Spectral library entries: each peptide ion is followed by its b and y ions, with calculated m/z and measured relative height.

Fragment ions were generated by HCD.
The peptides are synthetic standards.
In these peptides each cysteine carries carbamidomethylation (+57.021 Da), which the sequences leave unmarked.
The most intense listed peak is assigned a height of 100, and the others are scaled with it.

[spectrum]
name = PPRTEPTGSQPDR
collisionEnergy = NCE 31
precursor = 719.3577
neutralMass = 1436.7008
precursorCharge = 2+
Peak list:
175.119 (100) (y1),
351.214 (11) (b3),
387.199 (10) (y3),
452.262 (3) (b4),
526.262 (4) (b10^2),
581.304 (35) (b5),
622.305 (74) (y11^2),
632.302 (3) (b12^2),
670.831 (22) (y12^2),
857.411 (51) (y8),
986.454 (6) (y9),
1051.517 (18) (b10),
1087.501 (21) (y10),
1263.596 (89) (b12)

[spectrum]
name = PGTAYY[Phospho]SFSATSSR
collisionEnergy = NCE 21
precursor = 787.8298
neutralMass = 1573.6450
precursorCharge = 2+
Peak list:
155.081 (6) (b2),
175.119 (5) (y1),
256.129 (39) (b3),
262.151 (7) (y2),
327.166 (61) (b4),
349.183 (26) (y3),
450.231 (33) (y4),
490.230 (39) (b5),
521.268 (15) (y5),
608.300 (34) (y6),
624.750 (5) (y10^2),
660.269 (14) (y11^2),
710.793 (41) (y12^2),
733.259 (31) (b6),
739.303 (15) (y13^2),
755.368 (28) (y7),
820.291 (7) (b7),
842.400 (43) (y8),
967.360 (17) (b8),
1054.392 (7) (b9),
1085.430 (58) (y9),
1226.477 (9) (b11),
1248.493 (100) (y10),
1319.530 (38) (y11)

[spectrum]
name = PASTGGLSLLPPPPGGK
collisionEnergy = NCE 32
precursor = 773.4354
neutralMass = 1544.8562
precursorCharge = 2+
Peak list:
147.113 (2) (y1),
169.097 (10) (b2),
204.134 (2) (y2),
256.129 (7) (b3),
357.177 (2) (b4),
358.208 (12) (y4),
455.261 (33) (y5),
552.314 (25) (y6),
584.304 (5) (b7),
649.367 (100) (y7),
671.336 (5) (b8),
762.451 (7) (y8),
784.420 (7) (b9),
875.535 (4) (y9),
897.504 (9) (b10),
962.567 (12) (y10),
994.557 (2) (b11),
1132.672 (2) (y12),
1189.694 (7) (y13),
1290.742 (2) (y14),
1377.774 (5) (y15)